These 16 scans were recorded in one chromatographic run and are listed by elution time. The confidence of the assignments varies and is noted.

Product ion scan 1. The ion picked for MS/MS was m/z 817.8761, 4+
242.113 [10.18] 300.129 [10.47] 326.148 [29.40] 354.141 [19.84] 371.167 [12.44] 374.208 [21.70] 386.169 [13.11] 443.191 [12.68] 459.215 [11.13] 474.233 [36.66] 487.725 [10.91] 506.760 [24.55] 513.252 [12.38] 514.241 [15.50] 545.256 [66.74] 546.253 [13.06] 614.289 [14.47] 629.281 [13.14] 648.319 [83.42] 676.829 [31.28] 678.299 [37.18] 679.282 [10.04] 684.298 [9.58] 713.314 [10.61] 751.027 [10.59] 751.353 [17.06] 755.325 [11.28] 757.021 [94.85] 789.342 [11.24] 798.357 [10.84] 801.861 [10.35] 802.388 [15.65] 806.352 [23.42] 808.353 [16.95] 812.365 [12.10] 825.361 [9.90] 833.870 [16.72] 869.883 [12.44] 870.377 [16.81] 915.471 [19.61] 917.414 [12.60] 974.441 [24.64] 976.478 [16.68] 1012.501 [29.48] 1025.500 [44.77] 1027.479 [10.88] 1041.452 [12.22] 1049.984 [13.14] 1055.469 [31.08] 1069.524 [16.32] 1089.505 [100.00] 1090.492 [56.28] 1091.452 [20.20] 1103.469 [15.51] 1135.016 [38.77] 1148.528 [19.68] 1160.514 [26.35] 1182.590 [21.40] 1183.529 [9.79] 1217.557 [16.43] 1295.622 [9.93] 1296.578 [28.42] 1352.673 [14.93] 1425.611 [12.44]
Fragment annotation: 798.357 = y14++; 789.342 = b7; 1160.514 = b10; 1425.611 = b13-H2O
Best hit: YDQGVEPELEPADDLDGGTEEQGEQDFRK selected as M+2 - 0.45; another sequence or form - 0.55

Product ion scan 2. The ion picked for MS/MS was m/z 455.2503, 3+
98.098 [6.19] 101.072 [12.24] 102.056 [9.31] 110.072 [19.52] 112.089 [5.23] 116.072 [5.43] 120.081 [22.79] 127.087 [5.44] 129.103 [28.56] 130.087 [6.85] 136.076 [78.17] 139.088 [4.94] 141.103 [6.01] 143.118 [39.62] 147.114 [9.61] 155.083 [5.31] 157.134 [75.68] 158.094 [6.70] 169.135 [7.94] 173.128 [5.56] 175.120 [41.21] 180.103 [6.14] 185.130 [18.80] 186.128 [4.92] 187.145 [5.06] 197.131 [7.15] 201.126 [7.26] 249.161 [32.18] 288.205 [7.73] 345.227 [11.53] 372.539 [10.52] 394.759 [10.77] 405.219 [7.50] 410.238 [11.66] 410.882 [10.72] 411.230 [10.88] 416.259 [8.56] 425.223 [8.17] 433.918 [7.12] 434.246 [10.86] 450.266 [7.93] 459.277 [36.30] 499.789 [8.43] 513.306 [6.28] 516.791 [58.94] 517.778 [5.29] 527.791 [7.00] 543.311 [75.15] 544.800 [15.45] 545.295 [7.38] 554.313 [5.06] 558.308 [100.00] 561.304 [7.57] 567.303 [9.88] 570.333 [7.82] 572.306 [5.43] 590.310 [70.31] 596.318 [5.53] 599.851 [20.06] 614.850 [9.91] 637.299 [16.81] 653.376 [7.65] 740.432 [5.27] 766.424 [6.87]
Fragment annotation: 175.120 = y1; 394.759 = y7++; 459.277 = y8++; 516.791 = y9++; 590.310 = y10++; 185.130 = b2; 158.094 = y1-NH3; 558.308 = y10-CH4SO++; 157.134 = a2; 433.918 = parent-CH4SO+++; 102.056 = Imm-E; 112.089 = Imm-R-NH3
Best hit: ALM[Oxidation]DEVVK[Dimethyl]ATSR - 0.40; another sequence or form - 0.60

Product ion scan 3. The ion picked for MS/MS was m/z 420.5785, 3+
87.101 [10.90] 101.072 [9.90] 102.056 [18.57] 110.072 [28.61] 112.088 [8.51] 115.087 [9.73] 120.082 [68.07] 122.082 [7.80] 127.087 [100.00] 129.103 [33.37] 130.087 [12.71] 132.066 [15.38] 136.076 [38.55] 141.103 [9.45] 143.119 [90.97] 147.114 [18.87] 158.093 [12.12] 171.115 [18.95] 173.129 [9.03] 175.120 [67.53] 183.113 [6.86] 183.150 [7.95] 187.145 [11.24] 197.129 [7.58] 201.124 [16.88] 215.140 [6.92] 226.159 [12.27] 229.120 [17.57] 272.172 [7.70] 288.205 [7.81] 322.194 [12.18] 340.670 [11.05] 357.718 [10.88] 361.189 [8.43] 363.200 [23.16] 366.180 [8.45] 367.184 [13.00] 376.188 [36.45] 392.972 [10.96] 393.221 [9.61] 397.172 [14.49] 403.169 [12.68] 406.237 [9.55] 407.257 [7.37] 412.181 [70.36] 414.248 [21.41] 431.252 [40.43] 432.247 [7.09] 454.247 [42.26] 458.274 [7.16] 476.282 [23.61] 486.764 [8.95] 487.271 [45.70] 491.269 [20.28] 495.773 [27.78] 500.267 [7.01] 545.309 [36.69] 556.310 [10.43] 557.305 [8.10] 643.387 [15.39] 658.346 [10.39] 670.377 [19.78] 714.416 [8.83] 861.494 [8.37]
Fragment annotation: 175.120 = y1; 414.248 = y4; 643.387 = y6; 322.194 = y6++; 357.718 = y7++; 861.494 = y8; 431.252 = y8++; 495.773 = y9++; 545.309 = y10++; 171.115 = b2; 158.093 = y1-NH3; 486.764 = y9-H2O++; 143.119 = a2; 376.188 = internal VEF; 102.056 = Imm-E; 112.088 = Imm-R-NH3; 120.082 = Imm-F
Best hit: GIVEFASK[Methyl]PAAR - 0.90

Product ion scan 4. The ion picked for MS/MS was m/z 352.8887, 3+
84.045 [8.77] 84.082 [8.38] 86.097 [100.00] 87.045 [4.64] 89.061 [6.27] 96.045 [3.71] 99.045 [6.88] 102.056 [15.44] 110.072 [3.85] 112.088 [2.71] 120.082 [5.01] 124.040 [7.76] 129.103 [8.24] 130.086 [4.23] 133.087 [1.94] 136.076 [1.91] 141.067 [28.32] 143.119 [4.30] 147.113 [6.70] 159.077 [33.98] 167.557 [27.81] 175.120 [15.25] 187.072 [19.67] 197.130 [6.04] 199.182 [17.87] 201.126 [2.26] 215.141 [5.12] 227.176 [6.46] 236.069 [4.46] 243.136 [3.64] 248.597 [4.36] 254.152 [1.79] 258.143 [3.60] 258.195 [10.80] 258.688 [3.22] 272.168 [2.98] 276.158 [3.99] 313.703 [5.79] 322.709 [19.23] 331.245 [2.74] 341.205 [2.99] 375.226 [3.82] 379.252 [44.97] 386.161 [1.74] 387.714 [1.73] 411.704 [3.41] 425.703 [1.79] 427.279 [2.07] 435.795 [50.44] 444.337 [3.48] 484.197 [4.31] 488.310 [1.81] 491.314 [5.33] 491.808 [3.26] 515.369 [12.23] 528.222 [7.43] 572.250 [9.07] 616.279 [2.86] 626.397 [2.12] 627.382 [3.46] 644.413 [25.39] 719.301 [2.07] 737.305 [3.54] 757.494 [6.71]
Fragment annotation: 175.120 = y1; 331.245 = y2; 515.369 = y4; 644.413 = y5; 322.709 = y5++; 757.494 = y6; 379.252 = y6++; 435.795 = y7++; 187.072 = b2; 626.397 = y5-H2O; 627.382 = y5-NH3; 313.703 = y5-H2O++; 427.279 = y7-NH3++; 491.314 = y8-H2O++; 491.808 = y8-NH3++; 159.077 = a2; 199.182 = internal LL-CO; 215.141 = internal EL-CO; 227.176 = internal LL; 243.136 = internal EL; 84.045 = Imm-E-H2O; 86.097 = Imm-L/I; 102.056 = Imm-E; 112.088 = Imm-R-NH3
Best hit: GELLEAIK[Dimethyl]R - 0.90

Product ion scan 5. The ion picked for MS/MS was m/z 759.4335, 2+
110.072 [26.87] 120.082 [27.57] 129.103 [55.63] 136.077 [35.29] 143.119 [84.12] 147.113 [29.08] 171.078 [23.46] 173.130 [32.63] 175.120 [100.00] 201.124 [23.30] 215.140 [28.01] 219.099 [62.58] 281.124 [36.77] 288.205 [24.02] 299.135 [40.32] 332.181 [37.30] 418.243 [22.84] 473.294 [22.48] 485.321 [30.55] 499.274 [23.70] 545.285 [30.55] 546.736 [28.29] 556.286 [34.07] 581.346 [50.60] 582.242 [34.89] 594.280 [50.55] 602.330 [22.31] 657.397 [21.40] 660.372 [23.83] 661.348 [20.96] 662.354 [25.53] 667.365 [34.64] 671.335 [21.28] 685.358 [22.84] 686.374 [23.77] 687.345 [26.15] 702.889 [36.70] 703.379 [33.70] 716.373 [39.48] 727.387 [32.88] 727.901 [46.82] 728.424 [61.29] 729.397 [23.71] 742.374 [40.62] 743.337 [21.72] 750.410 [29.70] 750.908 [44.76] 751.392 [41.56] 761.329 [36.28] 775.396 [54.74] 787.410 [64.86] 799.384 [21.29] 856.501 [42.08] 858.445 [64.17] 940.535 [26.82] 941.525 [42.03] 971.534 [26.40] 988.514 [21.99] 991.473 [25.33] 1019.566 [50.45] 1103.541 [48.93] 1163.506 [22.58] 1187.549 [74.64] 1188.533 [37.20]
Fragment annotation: nothing assigned
Best hit: no reliable match

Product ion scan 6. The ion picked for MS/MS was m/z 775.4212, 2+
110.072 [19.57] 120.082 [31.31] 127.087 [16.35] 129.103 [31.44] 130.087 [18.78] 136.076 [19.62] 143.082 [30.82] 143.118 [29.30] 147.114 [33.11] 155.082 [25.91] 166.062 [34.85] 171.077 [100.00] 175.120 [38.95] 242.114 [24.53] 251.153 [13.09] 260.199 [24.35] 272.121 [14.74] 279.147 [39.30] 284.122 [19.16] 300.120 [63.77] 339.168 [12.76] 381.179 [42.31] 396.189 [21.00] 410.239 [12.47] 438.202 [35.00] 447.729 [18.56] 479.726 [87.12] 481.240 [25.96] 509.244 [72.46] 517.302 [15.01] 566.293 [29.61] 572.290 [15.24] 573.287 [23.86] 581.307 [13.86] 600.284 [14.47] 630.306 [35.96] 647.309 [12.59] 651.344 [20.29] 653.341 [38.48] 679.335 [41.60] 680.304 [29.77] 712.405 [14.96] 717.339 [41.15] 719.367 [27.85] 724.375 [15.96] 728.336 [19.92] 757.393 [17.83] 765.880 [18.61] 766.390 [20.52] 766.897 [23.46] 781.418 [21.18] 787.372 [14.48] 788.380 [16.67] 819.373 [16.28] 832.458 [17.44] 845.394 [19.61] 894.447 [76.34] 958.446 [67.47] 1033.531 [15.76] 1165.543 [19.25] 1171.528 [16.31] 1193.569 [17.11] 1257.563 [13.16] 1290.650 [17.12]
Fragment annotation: 147.114 = y1; 260.199 = y2; 517.302 = y4; 719.367 = b7; 832.458 = b8; 1033.531 = b10; 581.307 = b11++; 1290.650 = b12; 129.103 = y1-H2O; 130.087 = y1-NH3; 572.290 = b11-H2O++; 766.897 = parent-NH3++; 120.082 = Imm-F
Best hit: K[Methyl]AGVFSDLSNQELK - 0.35; another sequence or form - 0.65

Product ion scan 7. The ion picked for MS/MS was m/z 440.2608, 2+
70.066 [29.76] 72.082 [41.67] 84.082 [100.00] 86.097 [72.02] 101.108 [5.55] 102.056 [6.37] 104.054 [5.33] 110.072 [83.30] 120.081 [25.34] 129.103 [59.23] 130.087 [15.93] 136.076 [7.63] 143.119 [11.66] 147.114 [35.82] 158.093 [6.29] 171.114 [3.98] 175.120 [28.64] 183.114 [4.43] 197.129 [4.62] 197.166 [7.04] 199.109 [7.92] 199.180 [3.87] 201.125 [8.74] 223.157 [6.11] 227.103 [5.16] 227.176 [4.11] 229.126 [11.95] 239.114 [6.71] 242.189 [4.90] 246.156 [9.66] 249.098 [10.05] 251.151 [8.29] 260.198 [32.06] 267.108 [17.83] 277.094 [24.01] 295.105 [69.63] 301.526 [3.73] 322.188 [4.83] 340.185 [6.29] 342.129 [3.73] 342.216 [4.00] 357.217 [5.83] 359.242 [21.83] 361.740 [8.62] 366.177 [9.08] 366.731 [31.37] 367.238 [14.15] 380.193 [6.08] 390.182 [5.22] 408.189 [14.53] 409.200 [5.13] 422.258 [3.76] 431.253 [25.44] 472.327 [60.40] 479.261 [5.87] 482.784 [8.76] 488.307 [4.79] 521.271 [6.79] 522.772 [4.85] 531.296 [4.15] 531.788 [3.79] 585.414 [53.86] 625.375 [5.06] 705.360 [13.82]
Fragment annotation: 175.120 = y1; 246.156 = y2; 359.242 = y3; 472.327 = y4; 585.414 = y5; 361.740 = y6++; 295.105 = b2; 408.189 = b3; 521.271 = b4; 158.093 = y1-NH3; 342.216 = y3-NH3; 277.094 = b2-H2O; 390.182 = b3-H2O; 267.108 = a2; 380.193 = a3; 431.253 = parent-H2O++; 199.180 = internal LL-CO; 223.157 = internal HL-CO; 227.176 = internal LL; 251.151 = internal HL; 86.097 = Imm-L/I; 102.056 = Imm-E; 110.072 = Imm-H
Best hit: [Formyl]-EHLLLAR - 0.85; another sequence or form - 0.15

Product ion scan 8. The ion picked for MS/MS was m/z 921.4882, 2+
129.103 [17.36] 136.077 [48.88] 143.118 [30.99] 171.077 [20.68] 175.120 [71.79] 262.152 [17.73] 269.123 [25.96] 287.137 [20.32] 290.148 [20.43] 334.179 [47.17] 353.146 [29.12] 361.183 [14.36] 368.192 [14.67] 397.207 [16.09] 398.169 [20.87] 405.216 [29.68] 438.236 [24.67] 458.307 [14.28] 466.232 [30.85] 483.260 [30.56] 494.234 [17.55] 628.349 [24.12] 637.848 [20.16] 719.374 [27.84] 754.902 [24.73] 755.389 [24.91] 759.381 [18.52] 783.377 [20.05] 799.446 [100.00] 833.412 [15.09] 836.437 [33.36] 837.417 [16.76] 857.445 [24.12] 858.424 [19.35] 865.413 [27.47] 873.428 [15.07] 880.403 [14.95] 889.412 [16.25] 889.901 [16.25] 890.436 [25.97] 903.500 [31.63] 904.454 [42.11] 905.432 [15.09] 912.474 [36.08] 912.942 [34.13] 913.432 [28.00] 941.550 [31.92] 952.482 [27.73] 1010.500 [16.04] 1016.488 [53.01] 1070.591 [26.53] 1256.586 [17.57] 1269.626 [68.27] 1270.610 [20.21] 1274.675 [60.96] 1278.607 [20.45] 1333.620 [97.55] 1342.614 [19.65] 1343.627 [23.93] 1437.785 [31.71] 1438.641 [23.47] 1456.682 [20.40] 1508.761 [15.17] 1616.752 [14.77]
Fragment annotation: 175.120 = y1; 799.446 = y7; 941.550 = y8; 1070.591 = y9; 1274.675 = y11; 637.848 = y11++; 719.374 = y12++; 1508.761 = y13; 754.902 = y13++; 836.437 = y14++; 334.179 = b3; 405.216 = b4; 143.118 = a2; 912.474 = parent-H2O++; 136.077 = Imm-Y
Best hit: GIYAYGFEK[Methyl]PSAIQQR - 0.90

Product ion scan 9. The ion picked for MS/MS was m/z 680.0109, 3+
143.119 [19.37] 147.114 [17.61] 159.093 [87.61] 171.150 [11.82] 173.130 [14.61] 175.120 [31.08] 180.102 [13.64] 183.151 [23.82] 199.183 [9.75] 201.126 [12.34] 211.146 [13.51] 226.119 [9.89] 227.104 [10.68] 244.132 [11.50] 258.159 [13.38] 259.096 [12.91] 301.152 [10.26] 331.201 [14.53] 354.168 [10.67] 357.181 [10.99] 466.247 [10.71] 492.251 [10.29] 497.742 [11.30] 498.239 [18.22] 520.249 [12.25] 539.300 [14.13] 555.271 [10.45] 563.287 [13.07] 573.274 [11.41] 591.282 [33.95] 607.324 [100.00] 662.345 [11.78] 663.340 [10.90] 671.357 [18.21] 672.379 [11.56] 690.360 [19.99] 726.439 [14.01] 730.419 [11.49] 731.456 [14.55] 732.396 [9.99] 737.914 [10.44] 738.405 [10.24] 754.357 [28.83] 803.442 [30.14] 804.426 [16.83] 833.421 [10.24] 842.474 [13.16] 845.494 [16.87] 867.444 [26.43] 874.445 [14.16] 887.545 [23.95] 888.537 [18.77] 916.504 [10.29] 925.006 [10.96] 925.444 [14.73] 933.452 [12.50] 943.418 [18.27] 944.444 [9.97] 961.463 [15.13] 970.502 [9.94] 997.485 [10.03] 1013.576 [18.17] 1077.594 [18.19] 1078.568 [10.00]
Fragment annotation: 175.120 = y1; 607.324 = y5; 754.357 = y6; 867.444 = y7; 1077.594 = y9; 539.300 = y9++; 357.181 = b4; 520.249 = b5; 591.282 = b6; 258.159 = y2-H2O; 492.251 = y4-H2O; 690.360 = y6-CH4SO; 573.274 = b6-H2O; 943.418 = b10-H2O; 563.287 = a6
Best hit: PSTAYAPEGSPILM[Oxidation]PAYTR - 0.90

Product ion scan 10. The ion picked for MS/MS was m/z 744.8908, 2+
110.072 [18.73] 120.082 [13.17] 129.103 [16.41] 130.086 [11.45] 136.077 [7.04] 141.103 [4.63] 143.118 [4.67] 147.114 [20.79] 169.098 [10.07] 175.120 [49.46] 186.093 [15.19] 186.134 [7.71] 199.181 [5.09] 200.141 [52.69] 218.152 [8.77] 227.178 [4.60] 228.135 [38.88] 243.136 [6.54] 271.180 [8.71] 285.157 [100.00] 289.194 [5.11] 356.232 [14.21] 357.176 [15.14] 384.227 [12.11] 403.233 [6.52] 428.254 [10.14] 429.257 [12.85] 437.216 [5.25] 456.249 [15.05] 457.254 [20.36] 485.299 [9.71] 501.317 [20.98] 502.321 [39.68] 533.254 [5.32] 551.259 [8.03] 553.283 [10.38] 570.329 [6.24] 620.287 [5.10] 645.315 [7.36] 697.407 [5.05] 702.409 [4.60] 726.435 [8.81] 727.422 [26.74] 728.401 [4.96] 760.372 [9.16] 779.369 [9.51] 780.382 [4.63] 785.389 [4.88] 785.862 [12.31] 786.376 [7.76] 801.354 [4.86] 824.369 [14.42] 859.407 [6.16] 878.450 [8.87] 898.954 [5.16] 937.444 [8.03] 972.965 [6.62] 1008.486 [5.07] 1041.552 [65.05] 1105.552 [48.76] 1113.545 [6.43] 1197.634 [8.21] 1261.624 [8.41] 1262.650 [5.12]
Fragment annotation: 175.120 = y1; 533.254 = y4; 620.287 = y5; 824.369 = y7; 1008.486 = y9; 1105.552 = y10; 553.283 = y10++; 1261.624 = y12; 228.135 = b2; 285.157 = b3; 384.227 = b4; 760.372 = y7-CH4SO; 1041.552 = y10-CH4SO; 200.141 = a2; 356.232 = a4; 120.082 = Imm-F
Best hit: [Carbamidomethyl]-AVGVPALGFSPM[Oxidation]NR - 0.55; [Carbamidomethyl]-AVGVPALGFSP[Oxidation]MNR - 0.15; another sequence or form - 0.30

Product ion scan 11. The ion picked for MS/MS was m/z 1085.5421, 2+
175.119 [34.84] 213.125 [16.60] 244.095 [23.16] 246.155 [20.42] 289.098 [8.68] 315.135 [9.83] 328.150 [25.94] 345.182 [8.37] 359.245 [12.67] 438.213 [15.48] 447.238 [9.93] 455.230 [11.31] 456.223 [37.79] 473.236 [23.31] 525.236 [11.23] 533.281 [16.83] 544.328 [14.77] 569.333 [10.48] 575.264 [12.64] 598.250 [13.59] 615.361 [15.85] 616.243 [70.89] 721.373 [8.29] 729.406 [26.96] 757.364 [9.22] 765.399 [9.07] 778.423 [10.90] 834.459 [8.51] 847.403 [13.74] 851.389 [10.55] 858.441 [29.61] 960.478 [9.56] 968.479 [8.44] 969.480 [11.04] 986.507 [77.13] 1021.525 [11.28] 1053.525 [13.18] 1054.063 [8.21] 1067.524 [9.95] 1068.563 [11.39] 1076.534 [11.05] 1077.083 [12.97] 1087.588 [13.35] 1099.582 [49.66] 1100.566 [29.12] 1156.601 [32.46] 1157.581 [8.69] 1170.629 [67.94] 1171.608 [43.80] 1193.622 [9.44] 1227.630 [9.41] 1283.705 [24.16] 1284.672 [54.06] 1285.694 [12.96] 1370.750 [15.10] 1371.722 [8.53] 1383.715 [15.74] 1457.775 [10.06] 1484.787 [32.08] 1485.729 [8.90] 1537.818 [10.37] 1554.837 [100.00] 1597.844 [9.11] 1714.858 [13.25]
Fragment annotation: 175.119 = y1; 246.155 = y2; 359.245 = y3; 544.328 = y5; 615.361 = y6; 729.406 = y7; 858.441 = y8; 986.507 = y9; 1099.582 = y10; 1170.629 = y11; 1283.705 = y12; 1370.750 = y13; 1457.775 = y14; 1554.837 = y15; 1714.858 = y16; 213.125 = b2; 328.150 = b3; 616.243 = b5; 968.479 = y9-H2O; 969.480 = y9-NH3; 1537.818 = y15-NH3; 1076.534 = parent-H2O++; 244.095 = internal DQ; 289.098 = internal QC[Carbamidomethyl]; 569.333 = internal PSSLAI
Best hit: [Formyl]-IADQC[Carbamidomethyl]PSSLAIQENANALAR - 0.85; another sequence or form - 0.15

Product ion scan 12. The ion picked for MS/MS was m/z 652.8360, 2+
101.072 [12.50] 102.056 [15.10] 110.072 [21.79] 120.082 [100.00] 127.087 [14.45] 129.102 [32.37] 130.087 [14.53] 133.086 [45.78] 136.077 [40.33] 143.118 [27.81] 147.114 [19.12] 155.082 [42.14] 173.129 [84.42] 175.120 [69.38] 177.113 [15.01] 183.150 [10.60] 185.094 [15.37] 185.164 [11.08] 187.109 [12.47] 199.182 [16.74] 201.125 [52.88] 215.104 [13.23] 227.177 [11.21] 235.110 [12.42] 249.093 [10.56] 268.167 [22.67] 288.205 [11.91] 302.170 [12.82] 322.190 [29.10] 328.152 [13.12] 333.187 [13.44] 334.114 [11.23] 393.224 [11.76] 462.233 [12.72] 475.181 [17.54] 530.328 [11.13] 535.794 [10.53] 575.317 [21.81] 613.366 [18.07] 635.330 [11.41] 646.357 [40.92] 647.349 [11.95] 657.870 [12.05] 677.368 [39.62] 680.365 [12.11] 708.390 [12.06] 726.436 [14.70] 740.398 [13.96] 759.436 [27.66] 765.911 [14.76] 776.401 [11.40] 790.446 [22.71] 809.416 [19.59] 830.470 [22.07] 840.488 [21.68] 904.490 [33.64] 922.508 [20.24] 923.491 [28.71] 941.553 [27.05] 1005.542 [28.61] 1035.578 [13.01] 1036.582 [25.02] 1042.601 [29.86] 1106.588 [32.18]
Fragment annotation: 175.120 = y1; 333.187 = y3; 462.233 = y4; 575.317 = y5; 646.357 = y6; 759.436 = y7; 830.470 = y8; 328.152 = b3; 475.181 = b4; 102.056 = Imm-E
Best hit: [Formyl]-LADM[Oxidation]ALALESAR - 0.90

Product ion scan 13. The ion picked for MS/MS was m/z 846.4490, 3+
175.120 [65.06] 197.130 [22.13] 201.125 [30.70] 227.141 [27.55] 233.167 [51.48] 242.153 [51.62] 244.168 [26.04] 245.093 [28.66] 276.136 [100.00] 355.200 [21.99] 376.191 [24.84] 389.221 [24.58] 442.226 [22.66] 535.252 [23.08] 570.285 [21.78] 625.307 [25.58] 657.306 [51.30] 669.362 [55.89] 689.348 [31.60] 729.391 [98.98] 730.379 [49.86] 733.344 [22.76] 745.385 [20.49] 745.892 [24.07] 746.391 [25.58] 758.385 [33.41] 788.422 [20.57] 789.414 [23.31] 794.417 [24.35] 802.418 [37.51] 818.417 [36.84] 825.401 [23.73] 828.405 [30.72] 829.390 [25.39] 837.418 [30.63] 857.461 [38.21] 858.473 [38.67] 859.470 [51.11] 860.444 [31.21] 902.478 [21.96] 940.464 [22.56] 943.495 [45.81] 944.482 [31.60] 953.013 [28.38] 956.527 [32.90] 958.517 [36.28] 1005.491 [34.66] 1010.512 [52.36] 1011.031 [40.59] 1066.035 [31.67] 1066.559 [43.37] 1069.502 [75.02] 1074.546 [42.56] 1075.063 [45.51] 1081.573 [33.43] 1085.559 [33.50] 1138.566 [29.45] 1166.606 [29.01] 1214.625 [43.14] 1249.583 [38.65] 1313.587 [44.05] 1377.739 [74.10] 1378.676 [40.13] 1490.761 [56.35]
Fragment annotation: 175.120 = y1; 730.379 = y6; 858.473 = y7; 1378.676 = y11; 746.391 = y12++; 859.470 = y14++; 1011.031 = y17++; 1075.063 = y18++; 276.136 = b3; 389.221 = b4; 733.344 = b7; 953.013 = b17++; 1010.512 = b18++; 794.417 = y13-NH3++; 1066.559 = y18-NH3++; 944.482 = b17-NH3++
Best hit: AGFIQDTSLILYEEVKPN[Deamidated]LTER - 0.90

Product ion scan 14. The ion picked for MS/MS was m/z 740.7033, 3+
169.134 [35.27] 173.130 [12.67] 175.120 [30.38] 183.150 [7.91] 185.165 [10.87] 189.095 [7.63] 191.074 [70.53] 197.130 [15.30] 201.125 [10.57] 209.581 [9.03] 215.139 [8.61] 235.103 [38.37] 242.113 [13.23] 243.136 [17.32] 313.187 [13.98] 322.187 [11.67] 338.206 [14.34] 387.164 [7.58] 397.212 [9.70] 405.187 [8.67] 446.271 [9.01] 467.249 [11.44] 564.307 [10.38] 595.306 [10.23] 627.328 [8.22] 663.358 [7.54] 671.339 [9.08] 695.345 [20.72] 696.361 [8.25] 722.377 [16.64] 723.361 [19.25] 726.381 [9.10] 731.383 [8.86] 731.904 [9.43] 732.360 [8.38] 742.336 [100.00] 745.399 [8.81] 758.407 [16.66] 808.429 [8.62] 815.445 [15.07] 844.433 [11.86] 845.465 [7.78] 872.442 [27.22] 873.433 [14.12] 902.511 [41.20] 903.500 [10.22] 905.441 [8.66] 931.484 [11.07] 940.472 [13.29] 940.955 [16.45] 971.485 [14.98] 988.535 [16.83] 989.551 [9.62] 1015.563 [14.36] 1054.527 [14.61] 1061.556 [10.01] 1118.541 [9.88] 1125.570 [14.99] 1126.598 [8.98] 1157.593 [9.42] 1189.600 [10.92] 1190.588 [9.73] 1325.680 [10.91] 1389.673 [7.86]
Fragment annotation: 175.120 = y1; 322.187 = y2; 564.307 = y4; 758.407 = y5; 872.442 = y7; 1118.541 = y9; 1189.600 = y10; 1389.673 = y12; 695.345 = y12++; 940.472 = y16++; 242.113 = b3; 940.955 = b18-H2O++
Best hit: SGPVEDFVSLAM[Oxidation]VGGH[Carbamidomethyl]LEFR - 0.70; another sequence or form - 0.30

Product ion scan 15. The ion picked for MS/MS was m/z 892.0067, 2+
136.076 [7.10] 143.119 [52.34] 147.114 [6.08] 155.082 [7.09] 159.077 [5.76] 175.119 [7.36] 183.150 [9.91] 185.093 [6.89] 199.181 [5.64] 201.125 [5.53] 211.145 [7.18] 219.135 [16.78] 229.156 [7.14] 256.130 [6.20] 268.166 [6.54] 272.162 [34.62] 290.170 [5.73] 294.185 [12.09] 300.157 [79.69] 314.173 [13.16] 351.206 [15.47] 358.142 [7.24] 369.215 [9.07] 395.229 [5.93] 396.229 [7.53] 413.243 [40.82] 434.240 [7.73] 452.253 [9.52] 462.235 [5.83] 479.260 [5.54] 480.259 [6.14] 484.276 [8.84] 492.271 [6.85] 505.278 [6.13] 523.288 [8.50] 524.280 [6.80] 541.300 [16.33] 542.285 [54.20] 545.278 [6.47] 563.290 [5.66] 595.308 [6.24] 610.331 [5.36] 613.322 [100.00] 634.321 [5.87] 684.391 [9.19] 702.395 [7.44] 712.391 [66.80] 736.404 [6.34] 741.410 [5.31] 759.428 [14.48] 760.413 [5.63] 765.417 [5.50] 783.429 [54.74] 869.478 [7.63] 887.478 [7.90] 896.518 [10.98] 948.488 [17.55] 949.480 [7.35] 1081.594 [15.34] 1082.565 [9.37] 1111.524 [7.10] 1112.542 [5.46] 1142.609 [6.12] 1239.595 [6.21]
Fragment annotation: 219.135 = y2; 290.170 = y3; 492.271 = y5; 759.428 = y8; 300.157 = b2; 413.243 = b3; 542.285 = b4; 613.322 = b5; 712.391 = b6; 783.429 = b7; 896.518 = b8; 1081.594 = b10; 201.125 = y2-H2O; 684.391 = y7-H2O; 869.478 = y9-H2O; 395.229 = b3-H2O; 524.280 = b4-H2O; 595.308 = b5-H2O; 765.417 = b7-H2O; 143.119 = a1; 272.162 = a2; 155.082 = internal GP; 159.077 = internal AS; 183.150 = internal PL-CO; 211.145 = internal PL; 268.166 = internal GPL; 314.173 = internal IEA; 369.215 = internal GPLT; 396.229 = internal IQGP; 484.276 = internal PLTTA
Best hit: [Carbamidomethyl]-IEIEAVAIQGPLTTASL - 0.75; another sequence or form - 0.25

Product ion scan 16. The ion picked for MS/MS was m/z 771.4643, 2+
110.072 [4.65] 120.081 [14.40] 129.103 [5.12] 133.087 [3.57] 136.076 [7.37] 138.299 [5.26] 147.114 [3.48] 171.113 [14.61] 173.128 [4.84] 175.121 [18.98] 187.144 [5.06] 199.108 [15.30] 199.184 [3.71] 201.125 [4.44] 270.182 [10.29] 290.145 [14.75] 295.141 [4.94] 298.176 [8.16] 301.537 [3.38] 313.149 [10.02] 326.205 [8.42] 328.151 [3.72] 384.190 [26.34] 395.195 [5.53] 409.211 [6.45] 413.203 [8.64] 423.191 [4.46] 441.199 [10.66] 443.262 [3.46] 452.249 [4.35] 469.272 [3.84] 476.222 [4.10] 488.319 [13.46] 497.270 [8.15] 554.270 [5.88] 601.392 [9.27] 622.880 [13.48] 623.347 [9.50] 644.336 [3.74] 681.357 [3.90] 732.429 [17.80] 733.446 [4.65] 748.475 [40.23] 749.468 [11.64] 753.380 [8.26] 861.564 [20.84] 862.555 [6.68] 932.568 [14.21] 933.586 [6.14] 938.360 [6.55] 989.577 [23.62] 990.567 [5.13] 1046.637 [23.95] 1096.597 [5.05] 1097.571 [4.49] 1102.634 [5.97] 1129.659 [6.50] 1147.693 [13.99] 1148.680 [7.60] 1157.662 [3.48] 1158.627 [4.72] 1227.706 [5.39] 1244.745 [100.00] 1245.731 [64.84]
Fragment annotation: 175.121 = y1; 488.319 = y4; 601.392 = y5; 748.475 = y6; 861.564 = y7; 1046.637 = y9; 1147.693 = y10; 1244.745 = y11; 622.880 = y11++; 199.108 = b2; 298.176 = b3; 681.357 = b7; 1129.659 = y10-H2O; 1227.706 = y11-NH3; 171.113 = a2; 270.182 = a3; 173.128 = internal TV-CO; 201.125 = internal TV; 295.141 = internal PTN-H2O; 313.149 = internal PTN; 384.190 = internal PTNA; 497.270 = internal PTNAI; 120.081 = Imm-F
Best hit: [Formyl]-GLVPTNAIFITVLR - 0.85; another sequence or form - 0.15

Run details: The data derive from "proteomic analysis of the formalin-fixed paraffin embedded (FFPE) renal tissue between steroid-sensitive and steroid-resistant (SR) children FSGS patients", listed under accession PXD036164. The sample was sourced from Homo sapiens. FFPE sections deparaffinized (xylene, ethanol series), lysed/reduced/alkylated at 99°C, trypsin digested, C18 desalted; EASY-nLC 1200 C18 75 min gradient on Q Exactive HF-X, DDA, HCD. Sample details: material: kidney biopsy, formalin-fixed paraffin-embedded; clinical group: focal segmental glomerulosclerosis (children). Cleavage enzyme: trypsin. Frag. method: HCD.